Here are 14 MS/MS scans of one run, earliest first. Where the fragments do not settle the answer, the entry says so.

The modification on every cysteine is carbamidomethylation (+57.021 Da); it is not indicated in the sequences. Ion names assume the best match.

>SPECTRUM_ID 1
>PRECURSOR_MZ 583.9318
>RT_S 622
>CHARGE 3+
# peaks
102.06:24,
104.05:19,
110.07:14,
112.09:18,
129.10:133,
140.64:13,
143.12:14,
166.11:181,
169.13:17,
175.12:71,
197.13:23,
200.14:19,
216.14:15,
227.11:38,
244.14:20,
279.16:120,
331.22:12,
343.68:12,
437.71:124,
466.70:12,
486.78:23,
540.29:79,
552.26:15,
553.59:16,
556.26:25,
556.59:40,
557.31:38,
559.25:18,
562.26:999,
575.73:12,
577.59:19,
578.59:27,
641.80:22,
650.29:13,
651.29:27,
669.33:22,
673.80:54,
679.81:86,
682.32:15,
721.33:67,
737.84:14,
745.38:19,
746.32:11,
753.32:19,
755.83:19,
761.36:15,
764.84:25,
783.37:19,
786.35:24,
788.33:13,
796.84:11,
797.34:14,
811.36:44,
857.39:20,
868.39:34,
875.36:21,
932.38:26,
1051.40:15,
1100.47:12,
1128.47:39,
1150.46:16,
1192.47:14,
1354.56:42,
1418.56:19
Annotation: imm(E) (102.06), imm(M) (104.05), imm(R-NH3) (112.09), y2²⁺ (166.11), y1 (175.12), a2 (216.14), b2-NH3 (227.11), b2 (244.14), y4²⁺ (279.16), y2 (331.22), y5²⁺ (343.68), y7²⁺ (437.71), b10²⁺ (466.70), y4-NH3 (540.29), y4 (557.31), y10²⁺ (559.25), p-CH4SO³⁺ (562.26), p-H2O³⁺ (577.59), y12²⁺ (651.29), y5-NH3 (669.33), y13²⁺ (679.81), b8-CH4SO (682.32), y14-CH4SO²⁺ (721.33), b8 (746.32), y14²⁺ (753.32), b9-CH4SO (811.36), y7-NH3 (857.39), b10-CH4SO (868.39), b9 (875.36), b10 (932.38), y10-NH3 (1100.47), b12-CH4SO (1128.47), b12 (1192.47), b14-CH4SO (1354.56), b14 (1418.56)
Candidate peptides:
#1 SRM[+15.9949]GPSGGEGMEPERR with an M+1 precursor | very strong, 99%

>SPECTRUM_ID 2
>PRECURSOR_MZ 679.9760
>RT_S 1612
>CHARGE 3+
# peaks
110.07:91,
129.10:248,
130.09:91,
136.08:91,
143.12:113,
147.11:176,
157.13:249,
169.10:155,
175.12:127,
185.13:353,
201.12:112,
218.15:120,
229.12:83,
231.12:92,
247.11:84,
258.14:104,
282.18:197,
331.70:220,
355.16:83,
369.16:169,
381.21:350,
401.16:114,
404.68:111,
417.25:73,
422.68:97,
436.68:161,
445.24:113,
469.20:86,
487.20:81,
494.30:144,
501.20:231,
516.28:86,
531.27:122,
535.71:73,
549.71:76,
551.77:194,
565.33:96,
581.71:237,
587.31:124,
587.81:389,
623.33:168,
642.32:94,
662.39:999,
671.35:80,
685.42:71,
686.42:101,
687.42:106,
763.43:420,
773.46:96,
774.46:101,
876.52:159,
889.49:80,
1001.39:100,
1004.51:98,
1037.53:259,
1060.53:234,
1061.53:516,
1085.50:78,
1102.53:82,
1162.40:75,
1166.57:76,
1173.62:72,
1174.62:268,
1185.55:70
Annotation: no ion series assigned
Candidate peptides: unknown

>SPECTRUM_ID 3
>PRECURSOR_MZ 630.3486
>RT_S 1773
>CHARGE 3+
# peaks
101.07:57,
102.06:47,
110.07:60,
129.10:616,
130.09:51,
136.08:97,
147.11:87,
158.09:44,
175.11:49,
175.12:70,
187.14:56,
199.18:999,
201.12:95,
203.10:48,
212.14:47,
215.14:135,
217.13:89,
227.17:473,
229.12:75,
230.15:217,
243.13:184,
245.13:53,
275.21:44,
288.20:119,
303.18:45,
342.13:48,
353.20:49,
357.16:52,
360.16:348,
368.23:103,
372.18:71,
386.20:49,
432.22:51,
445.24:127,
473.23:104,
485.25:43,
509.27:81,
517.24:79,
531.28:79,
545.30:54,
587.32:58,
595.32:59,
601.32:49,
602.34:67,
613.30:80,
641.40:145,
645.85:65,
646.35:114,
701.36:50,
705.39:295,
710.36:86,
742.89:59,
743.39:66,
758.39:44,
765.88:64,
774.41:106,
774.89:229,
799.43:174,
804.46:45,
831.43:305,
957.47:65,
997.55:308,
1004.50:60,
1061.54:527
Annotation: imm(E) (102.06), y1-H2O (129.10), y1-NH3 (130.09), y1 (147.11), a2 (199.18), TK-H2O internal (212.14), IE-CO internal (215.14), b2 (227.17), TK internal (230.15), IE internal (243.13), y2 (275.21), y6²⁺ (353.20), PCV internal (357.16), IEE internal (372.18), KPCV internal (485.25), y4 (509.27), y9²⁺ (531.28), y10²⁺ (595.32), y6-CH4SO (641.40), y11²⁺ (645.85), y11²⁺ 13C (646.35), y12-H2O²⁺ (701.36), y6 (705.39), y12²⁺ (710.36), y13-CH4SO²⁺ (742.89), y13-CH4SO²⁺ 13C (743.39), y13-H2O²⁺ (765.88), y13²⁺ (774.89), y14-CH4SO²⁺ (799.43), y7 (804.46), y14²⁺ (831.43), y9-CH4SO (997.55), y9 (1061.54)
Candidate peptides:
#1 LIIEETKPCVPVSM[+15.9949]KK with an M+1 precursor | very strong, 99%

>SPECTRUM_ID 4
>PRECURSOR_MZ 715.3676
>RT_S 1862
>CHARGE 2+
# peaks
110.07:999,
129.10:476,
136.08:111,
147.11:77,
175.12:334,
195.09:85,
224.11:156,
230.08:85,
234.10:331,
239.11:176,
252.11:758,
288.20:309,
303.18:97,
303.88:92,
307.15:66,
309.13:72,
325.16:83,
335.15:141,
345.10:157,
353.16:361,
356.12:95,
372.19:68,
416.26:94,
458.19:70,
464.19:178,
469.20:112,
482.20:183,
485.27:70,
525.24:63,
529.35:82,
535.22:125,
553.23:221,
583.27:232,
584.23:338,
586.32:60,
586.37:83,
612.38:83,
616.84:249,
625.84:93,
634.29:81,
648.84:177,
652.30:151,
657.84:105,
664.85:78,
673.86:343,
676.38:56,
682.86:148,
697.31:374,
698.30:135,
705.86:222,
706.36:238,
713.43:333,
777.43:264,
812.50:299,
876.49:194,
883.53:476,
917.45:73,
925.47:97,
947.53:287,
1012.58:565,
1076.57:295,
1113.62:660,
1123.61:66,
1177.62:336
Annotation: imm(H) (110.07), y1 (175.12), GH internal (195.09), a3 (224.11), b3-H2O (234.10), HT internal (239.11), b3 (252.11), y2 (303.18), a4 (325.16), b4-H2O (335.15), b4 (353.16), y3 (416.26), b5-H2O (464.19), b5 (482.20), a6 (525.24), y4 (529.35), b6-H2O (535.22), b6 (553.23), y5-CH4SO (612.38), y11-CH4SO²⁺ (625.84), b7-H2O (634.29), y11-H2O²⁺ (648.84), b7 (652.30), y11²⁺ (657.84), y5 (676.38), p-CH4SO²⁺ (682.86), p-H2O²⁺ (705.86), p-H2O²⁺ 13C (706.36), y6-CH4SO (713.43), y6 (777.43), y7-CH4SO (812.50), y7 (876.49), y8-CH4SO (883.53), y8 (947.53), y9-CH4SO (1012.58), y9 (1076.57), y10-CH4SO (1113.62), y10 (1177.62)
Candidate peptides:
#1 GGHTEAVTM[+15.9949]LLQR with an M+1 precursor | very strong, 99%

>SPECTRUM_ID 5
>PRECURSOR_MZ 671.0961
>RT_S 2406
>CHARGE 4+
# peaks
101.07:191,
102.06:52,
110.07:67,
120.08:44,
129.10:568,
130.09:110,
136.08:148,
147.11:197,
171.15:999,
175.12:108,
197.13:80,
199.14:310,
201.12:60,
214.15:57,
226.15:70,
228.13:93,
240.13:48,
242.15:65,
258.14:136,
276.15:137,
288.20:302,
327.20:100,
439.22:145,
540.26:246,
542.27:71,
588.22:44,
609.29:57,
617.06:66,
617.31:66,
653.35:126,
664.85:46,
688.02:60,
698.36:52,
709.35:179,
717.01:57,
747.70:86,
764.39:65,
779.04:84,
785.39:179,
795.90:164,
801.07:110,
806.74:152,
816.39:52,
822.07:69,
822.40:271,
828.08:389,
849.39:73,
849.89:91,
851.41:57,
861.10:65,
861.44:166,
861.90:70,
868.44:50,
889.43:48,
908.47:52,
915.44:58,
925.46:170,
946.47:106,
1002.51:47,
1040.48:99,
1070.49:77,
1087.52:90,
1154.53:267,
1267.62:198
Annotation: imm(Q) (101.07), imm(E) (102.06), y1-H2O (129.10), y1-NH3 (130.09), imm(Y) (136.08), y1 (147.11), a2 (171.15), b2 (199.14), QL-CO internal (214.15), VQ internal (228.13), QL internal (242.15), y2-H2O (258.14), y2 (276.15), b3 (327.20), y3 (439.22), y4 (540.26), y5 (653.35), y12²⁺ (698.36), y18³⁺ (709.35), y19³⁺ (747.70), y6-NH3 (764.39), y20³⁺ (785.39), y21³⁺ (828.08), y7-NH3 (851.41), y22³⁺ (861.10), y22³⁺ 13C (861.44), y7 (868.44), b8-NH3 (908.47), y8 (925.46), y9 (1040.48), y10 (1154.53), y11 (1267.62)
Candidate peptides:
#1 VVQLDVRDNM[+15.9949]VKLNDGSQITYEK with an M+1 precursor | very strong, 99%

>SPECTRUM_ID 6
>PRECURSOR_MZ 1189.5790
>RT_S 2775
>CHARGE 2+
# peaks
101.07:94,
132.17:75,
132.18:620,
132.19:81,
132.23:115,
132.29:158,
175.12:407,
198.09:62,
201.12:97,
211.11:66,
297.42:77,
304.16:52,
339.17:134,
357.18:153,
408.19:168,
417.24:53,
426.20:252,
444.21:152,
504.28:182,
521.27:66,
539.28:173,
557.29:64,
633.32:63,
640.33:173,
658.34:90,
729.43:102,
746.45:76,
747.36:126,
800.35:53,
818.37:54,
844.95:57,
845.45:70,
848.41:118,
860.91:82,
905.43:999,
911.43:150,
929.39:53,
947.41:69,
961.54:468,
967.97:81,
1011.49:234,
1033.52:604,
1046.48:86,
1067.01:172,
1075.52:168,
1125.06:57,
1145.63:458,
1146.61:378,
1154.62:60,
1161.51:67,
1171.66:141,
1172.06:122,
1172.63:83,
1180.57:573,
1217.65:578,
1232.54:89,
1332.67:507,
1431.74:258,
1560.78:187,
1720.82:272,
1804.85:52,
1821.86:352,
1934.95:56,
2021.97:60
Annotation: imm(Q) (101.07), y1 (175.12), a2 (201.12), b2-H2O (211.11), y2 (304.16), b3-H2O (339.17), b3 (357.18), y3 (417.24), b4-H2O (426.20), b4 (444.21), y4 (504.28), b5-H2O (539.28), b5 (557.29), y5 (633.32), b6-H2O (640.33), b6 (658.34), y6 (747.36), b7-H2O (800.35), b7 (818.37), y7 (848.41), y15²⁺ (860.91), y8 (905.43), y16²⁺ (911.43), b8-H2O (929.39), b8 (947.41), y17²⁺ (967.97), y18²⁺ (1011.49), y9 (1033.52), b9 (1046.48), y19-NH3²⁺ (1067.01), y19²⁺ (1075.52), y20²⁺ (1125.06), y10 (1146.61), b10 (1161.51), p-H2O²⁺ (1180.57), y11 (1217.65), b11 (1232.54), y12 (1332.67), y13 (1431.74), y14 (1560.78), y15 (1720.82), y16 (1821.86), y17 (1934.95), y18 (2021.97)
Candidate peptides:
#1 Q[+0.9840]VQSLTCEVDALKGTNESLER | very strong, 99%

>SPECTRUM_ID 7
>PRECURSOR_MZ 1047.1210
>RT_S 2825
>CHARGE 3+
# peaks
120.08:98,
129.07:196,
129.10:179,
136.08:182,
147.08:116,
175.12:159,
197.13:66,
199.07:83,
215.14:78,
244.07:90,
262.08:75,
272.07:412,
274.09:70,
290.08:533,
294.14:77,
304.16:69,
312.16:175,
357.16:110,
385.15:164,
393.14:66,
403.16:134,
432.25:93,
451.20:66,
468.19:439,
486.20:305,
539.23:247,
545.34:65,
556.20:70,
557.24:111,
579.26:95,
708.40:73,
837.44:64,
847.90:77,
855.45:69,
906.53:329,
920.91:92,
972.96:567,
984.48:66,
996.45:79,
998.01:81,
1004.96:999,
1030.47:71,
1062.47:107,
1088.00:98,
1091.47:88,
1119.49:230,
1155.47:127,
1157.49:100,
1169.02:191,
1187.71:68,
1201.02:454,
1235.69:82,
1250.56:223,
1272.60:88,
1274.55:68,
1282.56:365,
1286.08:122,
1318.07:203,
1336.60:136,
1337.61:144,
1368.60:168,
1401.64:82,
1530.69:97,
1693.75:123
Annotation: imm(F) (120.08), imm(Y) (136.08), y1 (175.12), LT-H2O internal (197.13), LT internal (215.14), a2 (262.08), b2-H2O (272.07), b2 (290.08), y2 (304.16), b3-H2O (385.15), YND internal (393.14), b3 (403.16), y3 (432.25), b4-H2O (486.20), y4 (545.34), YYND internal (556.20), b5-H2O (557.24), y5 (708.40), y6 (837.44), y13²⁺ (920.91), y15-CH4SO²⁺ (972.96), y7 (984.48), y15²⁺ (1004.96), y16-CH4SO²⁺ (1030.47), y16²⁺ (1062.47), y17²⁺ (1119.49), y18-CH4SO²⁺ (1169.02), y18²⁺ (1201.02), y19-CH4SO²⁺ (1250.56), y9 (1272.60), y19²⁺ (1282.56), y20-CH4SO²⁺ (1286.08), y20²⁺ (1318.07), y21-CH4SO²⁺ (1336.60), y21²⁺ (1368.60), y10 (1401.64), y11 (1530.69), y12 (1693.75)
Candidate peptides:
#1 ECLTAYYNDPAFYEECKM[+15.9949]EYLKER with an M+1 precursor | very strong, 99%

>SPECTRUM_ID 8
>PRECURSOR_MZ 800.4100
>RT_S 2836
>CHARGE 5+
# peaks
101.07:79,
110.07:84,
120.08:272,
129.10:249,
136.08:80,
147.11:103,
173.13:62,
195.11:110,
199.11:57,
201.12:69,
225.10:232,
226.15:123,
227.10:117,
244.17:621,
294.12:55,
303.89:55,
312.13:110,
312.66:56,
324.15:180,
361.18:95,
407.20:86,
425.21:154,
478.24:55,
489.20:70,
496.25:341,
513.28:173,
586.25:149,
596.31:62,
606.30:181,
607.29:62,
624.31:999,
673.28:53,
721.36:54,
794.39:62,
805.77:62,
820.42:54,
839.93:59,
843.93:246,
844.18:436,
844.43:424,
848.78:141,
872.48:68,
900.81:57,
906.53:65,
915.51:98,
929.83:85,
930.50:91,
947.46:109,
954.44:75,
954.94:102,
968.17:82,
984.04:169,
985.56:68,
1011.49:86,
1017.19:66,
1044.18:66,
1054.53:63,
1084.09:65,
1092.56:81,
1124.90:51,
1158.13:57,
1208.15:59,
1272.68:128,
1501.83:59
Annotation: imm(Q) (101.07), imm(H) (110.07), imm(F) (120.08), y1-H2O (129.10), imm(Y) (136.08), y1 (147.11), SL-CO internal (173.13), PP internal (195.11), PE-CO internal (199.11), SL internal (201.12), b2 (225.10), y2-H2O (226.15), PE internal (227.10), y2 (244.17), b3-H2O (294.12), b3 (312.13), b6²⁺ (312.66), PPE internal (324.15), b7²⁺ (361.18), b4-H2O (407.20), b4 (425.21), b5-H2O (478.24), PEFD internal (489.20), b5 (496.25), PPEFD internal (586.25), a6 (596.31), b6-H2O (606.30), b6-NH3 (607.29), b6 (624.31), PPEFDS internal (673.28), b7 (721.36), y21³⁺ (805.77), y22³⁺ (848.78), y8 (872.48), y24³⁺ (900.81), y16²⁺ (915.51), y25³⁺ (929.83), b9 (947.46), y26³⁺ (968.17), y17²⁺ (984.04), y9 (985.56), y27³⁺ (1017.19), y19²⁺ (1084.09), y29³⁺ (1092.56), y30³⁺ (1124.90), y21²⁺ (1208.15), y22²⁺ (1272.68), y13 (1501.83)
Candidate peptides:
#1 SHSLAQPPEFDSGVETFSIHAEKPKYQINNISTVPK with an M+2 precursor | very strong, 99%

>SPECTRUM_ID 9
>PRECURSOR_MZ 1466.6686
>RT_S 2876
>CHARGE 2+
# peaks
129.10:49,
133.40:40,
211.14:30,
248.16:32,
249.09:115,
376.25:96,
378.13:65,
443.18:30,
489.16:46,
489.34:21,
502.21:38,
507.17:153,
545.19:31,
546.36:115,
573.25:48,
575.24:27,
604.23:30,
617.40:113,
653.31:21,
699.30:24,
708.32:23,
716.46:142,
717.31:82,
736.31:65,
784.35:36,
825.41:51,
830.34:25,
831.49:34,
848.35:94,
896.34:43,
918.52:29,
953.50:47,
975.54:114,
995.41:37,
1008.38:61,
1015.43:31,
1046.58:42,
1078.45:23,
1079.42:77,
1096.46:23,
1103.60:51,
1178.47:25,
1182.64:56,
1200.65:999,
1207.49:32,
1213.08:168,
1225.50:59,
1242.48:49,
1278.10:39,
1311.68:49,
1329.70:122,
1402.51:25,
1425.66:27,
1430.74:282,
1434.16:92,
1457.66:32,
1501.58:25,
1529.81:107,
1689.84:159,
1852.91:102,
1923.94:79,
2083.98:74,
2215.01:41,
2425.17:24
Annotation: y1-H2O (129.10), PL internal (211.14), y2 (248.16), b2 (249.09), y3 (376.25), b3 (378.13), b4-CH4SO (443.18), b4-H2O (489.16), y4 (489.34), PLMC internal (502.21), b4 (507.17), y5 (546.36), PLMCA internal (573.25), b5 (604.23), y6 (617.40), b6-CH4SO (653.31), b6-H2O (699.30), y7 (716.46), b6 (717.31), PLMCAY internal (736.31), b7-CH4SO (784.35), b7-H2O (830.34), y8 (831.49), b7 (848.35), y9 (918.52), y10 (975.54), b8 (1008.38), y11 (1046.58), b9 (1079.42), y12 (1103.60), y13-H2O (1182.64), y13 (1200.65), y23²⁺ (1213.08), b10 (1242.48), y14-H2O (1311.68), y14 (1329.70), b11 (1402.51), y15 (1430.74), p-CH4SO²⁺ (1434.16), b12 (1501.58), y16 (1529.81), y17 (1689.84), y18 (1852.91), y19 (1923.94), y20 (2083.98), y21 (2215.01)
Candidate peptides:
#1 M[+15.9949]TEEPLMCAYCVTEPGAGSDVAGIKTK with an M+1 precursor | very strong, 99%

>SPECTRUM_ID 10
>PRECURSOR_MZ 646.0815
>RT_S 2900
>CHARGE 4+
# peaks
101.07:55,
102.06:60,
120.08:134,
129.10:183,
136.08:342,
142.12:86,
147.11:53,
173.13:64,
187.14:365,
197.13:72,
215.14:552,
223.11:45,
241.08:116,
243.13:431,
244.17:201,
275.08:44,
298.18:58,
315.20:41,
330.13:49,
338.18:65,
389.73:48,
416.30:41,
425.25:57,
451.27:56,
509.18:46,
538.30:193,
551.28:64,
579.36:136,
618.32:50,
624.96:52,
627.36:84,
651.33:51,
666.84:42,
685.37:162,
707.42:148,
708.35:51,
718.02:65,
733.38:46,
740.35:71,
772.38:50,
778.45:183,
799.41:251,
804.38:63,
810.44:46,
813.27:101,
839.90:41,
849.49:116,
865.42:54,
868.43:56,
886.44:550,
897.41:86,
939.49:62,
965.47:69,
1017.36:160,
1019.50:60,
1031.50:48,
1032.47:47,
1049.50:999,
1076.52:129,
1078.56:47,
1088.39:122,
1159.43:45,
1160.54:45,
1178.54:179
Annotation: imm(E) (102.06), imm(F) (120.08), y1-H2O (129.10), y1 (147.11), a2 (187.14), b2-H2O (197.13), b2 (215.14), y2 (244.17), b3-H2O (298.18), y3 (315.20), y18³⁺ (718.02), b14-H2O²⁺ (799.41), y14²⁺ (810.44), y16²⁺ (939.49), y8 (965.47), y17²⁺ (1019.50), y18²⁺ (1076.52), y9 (1078.56)
Candidate peptides:
#1 LTTINCEEGDKLKLTCFELAPK with an M+1 precursor | strong, 90%

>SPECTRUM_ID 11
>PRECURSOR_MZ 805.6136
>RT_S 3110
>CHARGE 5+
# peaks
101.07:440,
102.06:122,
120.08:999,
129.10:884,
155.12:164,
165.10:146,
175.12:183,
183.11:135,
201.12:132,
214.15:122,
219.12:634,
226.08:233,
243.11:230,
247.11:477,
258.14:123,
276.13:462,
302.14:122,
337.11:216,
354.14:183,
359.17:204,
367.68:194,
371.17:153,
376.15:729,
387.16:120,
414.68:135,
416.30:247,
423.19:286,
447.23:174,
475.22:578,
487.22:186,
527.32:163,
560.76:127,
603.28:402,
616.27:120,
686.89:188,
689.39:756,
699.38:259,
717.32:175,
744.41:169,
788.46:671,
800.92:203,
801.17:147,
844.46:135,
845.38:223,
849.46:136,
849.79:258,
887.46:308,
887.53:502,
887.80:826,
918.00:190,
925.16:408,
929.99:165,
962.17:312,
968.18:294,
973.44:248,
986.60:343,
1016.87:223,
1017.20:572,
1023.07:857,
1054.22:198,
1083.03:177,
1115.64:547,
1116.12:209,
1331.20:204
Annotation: imm(Q) (101.07), imm(E) (102.06), imm(F) (120.08), y1 (175.12), b2-CH4SO (183.11), TV internal (201.12), a2 (219.12), QN internal (243.11), b2 (247.11), EK internal (258.14), QF internal (276.13), QNQ internal (371.17), b3 (376.15), y3 (416.30), a4 (447.23), b4 (475.22), b5 (603.28), y12²⁺ (686.89), y6 (689.39), b6 (717.32), y13²⁺ (744.41), y7 (788.46), y15²⁺ (844.46), b7 (845.38), y23³⁺ (849.46), y23³⁺ 13C (849.79), y8 (887.53), y16²⁺ (918.00), y25³⁺ (925.16), b8 (973.44), y9 (986.60), y27³⁺ (1016.87), y27³⁺ 13C (1017.20), y18²⁺ (1023.07), y10 (1115.64)
Candidate peptides:
#1 M[+15.9949]VEVQNQQFQINSNDGKPLFTVDEKEVVVGTDKLR with an M+3 precursor | strong, 90%

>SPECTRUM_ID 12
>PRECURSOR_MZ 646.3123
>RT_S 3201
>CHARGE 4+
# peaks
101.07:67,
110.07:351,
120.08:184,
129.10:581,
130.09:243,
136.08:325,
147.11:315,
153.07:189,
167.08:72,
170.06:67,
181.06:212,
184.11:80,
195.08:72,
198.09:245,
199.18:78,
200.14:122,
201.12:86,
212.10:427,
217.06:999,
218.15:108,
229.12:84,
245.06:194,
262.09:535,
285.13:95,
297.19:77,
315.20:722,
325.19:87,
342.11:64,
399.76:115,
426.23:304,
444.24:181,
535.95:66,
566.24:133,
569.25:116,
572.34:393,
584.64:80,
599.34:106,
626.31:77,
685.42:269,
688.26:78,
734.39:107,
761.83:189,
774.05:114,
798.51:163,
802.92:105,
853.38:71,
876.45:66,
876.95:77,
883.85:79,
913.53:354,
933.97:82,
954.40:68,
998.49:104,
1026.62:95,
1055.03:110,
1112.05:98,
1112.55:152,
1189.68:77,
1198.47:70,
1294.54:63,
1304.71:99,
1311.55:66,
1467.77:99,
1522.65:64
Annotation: imm(H) (110.07), imm(F) (120.08), y1-H2O (129.10), y1-NH3 (130.09), imm(Y) (136.08), y1 (147.11), NP-CO internal (184.11), b2-CH4SO (198.09), y2-H2O (200.14), y2-NH3 (201.12), NP internal (212.10), y2 (218.15), ID internal (229.12), b2-NH3 (245.06), b2 (262.09), FH internal (285.13), y3-H2O (297.19), y3 (315.20), PNL internal (325.19), b3-NH3 (342.11), y7²⁺ (399.76), y4-H2O (426.23), y4 (444.24), PNLED internal (569.25), y5 (572.34), y14³⁺ (584.64), y6 (685.42), b11-NH3²⁺ (688.26), y12²⁺ (734.39), y19³⁺ (774.05), y7 (798.51), y13²⁺ (802.92), y14²⁺ (876.45), y14²⁺ 13C (876.95), b14-NH3²⁺ (883.85), y8 (913.53), y15²⁺ (933.97), y16²⁺ (998.49), y9 (1026.62), y17²⁺ (1055.03), y18²⁺ (1112.05), y18²⁺ 13C (1112.55), y10 (1189.68), y11 (1304.71), y12 (1467.77)
Candidate peptides:
#1 M[+15.9949]NPNLEDFHYDYIDLLKEPAK with an M+1 precursor | very strong, 99%

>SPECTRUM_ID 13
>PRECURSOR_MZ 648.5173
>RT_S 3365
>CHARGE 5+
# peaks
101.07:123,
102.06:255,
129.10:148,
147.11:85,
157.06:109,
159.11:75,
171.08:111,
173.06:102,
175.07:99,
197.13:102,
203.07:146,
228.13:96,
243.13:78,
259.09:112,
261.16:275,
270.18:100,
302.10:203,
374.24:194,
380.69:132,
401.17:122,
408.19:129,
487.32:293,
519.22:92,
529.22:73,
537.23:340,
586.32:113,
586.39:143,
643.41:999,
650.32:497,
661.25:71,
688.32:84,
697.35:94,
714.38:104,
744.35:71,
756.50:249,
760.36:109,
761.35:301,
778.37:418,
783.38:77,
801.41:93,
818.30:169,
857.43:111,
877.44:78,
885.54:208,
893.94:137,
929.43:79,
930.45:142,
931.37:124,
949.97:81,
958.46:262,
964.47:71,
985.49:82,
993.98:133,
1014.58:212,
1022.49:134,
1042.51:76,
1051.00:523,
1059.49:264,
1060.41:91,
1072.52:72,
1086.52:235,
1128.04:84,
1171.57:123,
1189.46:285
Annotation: imm(Q) (101.07), imm(E) (102.06), y1-H2O (129.10), y1 (147.11), a2 (175.07), b2 (203.07), VQ internal (228.13), EL internal (243.13), EE internal (259.09), y2 (261.16), y6-H2O²⁺ (380.69), y3 (408.19), y4-H2O (519.22), y4 (537.23), y5-CH4SO (586.32), y5 (650.32), b6 (688.32), y6-CH4SO (714.38), y6-H2O (760.36), y6-NH3 (761.35), y6 (778.37), b7 (801.41), y7 (877.44), b15²⁺ (893.94), b8 (930.45), b16²⁺ (958.46), y8 (964.47), b17²⁺ (993.98), b18²⁺ (1022.49), b19²⁺ (1051.00), b9 (1059.49), b20²⁺ (1086.52), b21-H2O²⁺ (1128.04)
Candidate peptides:
#1 SDLSRELEEISERLEEAGGATSVQIEM[+15.9949]NK with an M+2 precursor | very strong, 99%

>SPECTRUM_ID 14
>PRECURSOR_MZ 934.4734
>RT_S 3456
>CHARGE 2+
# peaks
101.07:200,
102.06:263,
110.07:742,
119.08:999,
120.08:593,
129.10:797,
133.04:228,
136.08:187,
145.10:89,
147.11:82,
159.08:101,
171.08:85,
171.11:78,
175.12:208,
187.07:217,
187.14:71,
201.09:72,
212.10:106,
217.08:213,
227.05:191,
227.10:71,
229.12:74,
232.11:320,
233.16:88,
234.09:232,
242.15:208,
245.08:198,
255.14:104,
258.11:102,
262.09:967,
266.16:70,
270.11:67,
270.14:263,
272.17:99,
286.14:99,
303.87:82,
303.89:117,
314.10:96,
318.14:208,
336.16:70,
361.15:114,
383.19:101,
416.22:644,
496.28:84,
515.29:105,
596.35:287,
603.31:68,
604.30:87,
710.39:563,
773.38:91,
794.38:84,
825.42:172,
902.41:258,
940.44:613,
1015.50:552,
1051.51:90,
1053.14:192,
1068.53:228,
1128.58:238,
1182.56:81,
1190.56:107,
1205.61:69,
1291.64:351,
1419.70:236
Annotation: imm(Q) (101.07), imm(E) (102.06), imm(F) (120.08), imm(Y) (136.08), b2-H2O (171.08), y1 (175.12), b3-H2O (318.14), b3 (336.16), EVPG internal (383.19), y4 (416.22), y5 (515.29), y7 (773.38), y8 (902.41), y9 (1015.50), y10 (1128.58), y11 (1291.64), y12 (1419.70)
Candidate peptides:
#1 TSFIQYLLEQ[+0.9840]EVPGSR | strong, 95%

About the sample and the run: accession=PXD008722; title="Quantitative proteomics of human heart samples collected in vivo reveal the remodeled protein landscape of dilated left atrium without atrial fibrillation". Organism(s): Homo sapiens. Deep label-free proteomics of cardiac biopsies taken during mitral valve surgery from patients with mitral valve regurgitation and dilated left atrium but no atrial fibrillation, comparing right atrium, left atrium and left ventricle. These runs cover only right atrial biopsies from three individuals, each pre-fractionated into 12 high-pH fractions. Recorded for this sample: material: right atrium biopsy; clinical group: mitral valve regurgitation; fraction: 12. Proteins were subjected to digestion with trypsin. Spectra were acquired by HCD fragmentation; the instrument was Q Exactive.